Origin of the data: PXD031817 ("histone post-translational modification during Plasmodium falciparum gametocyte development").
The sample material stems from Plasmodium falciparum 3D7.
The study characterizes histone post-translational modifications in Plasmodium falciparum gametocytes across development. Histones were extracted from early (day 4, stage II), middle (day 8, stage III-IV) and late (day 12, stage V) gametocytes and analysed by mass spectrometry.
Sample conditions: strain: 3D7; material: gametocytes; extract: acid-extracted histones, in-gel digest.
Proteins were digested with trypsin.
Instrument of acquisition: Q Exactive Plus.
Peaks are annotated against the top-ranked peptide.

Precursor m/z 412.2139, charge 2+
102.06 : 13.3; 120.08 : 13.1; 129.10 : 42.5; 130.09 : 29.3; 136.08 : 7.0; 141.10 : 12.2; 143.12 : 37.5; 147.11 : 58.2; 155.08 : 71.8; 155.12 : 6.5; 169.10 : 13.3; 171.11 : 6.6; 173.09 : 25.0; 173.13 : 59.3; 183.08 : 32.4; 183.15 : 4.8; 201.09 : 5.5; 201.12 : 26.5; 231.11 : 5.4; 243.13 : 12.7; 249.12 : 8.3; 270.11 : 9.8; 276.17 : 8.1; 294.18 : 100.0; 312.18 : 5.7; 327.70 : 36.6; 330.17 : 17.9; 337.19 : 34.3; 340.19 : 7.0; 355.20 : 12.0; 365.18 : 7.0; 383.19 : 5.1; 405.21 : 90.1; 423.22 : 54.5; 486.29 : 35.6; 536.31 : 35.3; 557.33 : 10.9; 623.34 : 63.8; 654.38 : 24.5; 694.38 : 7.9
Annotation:
- 147.11: y1
- 294.18: y2
- 423.22: y3
- 536.31: y4
- 623.34: y5
- 312.18: y5^2
- 694.38: y6
- 201.09: b2
- 129.10: y1-H2O
- 130.09: y1-NH3
- 276.17: y2-H2O
- 405.21: y3-H2O
- 183.08: b2-H2O
- 270.11: b3-H2O
- 383.19: b4-H2O
- 102.06: a1
- 173.09: a2
- 173.13: internal SL-CO
- 201.12: internal SL
- 243.13: internal LE
- 330.17: internal SLE
- 120.08: immonium F
Proposed peptide: EASLEFK
Probability: 99%
Alternatives: none found
Modified residues: none; Elemental formula: C37H58N8O13; Calculated monoisotopic mass: 822.4123 Da; Protein's organism: Plasmodium falciparum; Residues the ladder does not order: none